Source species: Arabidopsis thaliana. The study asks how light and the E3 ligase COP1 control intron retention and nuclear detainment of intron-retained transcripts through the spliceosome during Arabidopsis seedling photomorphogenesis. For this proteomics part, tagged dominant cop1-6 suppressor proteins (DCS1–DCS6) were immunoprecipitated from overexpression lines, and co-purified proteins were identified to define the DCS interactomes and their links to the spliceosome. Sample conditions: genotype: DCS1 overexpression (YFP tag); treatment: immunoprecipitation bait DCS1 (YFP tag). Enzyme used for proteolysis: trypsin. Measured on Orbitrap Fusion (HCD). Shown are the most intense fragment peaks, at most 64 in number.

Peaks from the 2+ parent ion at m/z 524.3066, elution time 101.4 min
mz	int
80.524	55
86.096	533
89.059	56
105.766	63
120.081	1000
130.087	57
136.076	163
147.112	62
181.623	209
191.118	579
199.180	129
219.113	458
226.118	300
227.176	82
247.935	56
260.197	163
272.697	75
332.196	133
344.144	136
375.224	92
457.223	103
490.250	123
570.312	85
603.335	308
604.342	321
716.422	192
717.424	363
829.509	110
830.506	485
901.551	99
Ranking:
1. FALLLDDLK (0.99)
Theoretical neutral mass: 1046.6012 Da
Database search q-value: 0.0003
Observed mass: 1046.599 Da
Interpreted peaks: 86.10 -> imm L/I; 120.08 -> imm F; 130.09 -> y1-NH3; 147.11 -> y1; 191.12 -> a2; 199.18 -> int LL-CO; 219.11 -> b2; 227.18 -> int LL; 260.20 -> y2; 332.20 -> b3; 344.14 -> int LDD; 375.22 -> y3; 490.25 -> y4; 603.34 -> y5; 716.42 -> y6; 829.51 -> y7